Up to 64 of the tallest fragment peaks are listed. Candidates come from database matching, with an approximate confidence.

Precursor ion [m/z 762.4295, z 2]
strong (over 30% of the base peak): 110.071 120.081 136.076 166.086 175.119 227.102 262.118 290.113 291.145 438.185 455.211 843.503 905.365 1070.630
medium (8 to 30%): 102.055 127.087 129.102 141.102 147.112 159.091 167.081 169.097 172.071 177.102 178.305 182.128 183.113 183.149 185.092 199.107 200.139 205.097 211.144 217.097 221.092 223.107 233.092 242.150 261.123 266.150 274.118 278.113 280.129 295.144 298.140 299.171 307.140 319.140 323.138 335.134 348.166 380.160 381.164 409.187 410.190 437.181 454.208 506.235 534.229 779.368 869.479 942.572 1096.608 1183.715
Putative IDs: unidentified
Observed mass: 1522.844 Da

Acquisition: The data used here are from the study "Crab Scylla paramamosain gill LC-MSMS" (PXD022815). Sample species: Scylla paramamosain. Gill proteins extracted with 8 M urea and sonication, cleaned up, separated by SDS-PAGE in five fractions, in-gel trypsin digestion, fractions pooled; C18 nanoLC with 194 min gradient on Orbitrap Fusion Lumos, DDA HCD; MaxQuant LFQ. The enzyme used for digestion was trypsin. Precursors were fragmented using HCD; instrument: Orbitrap Fusion Lumos.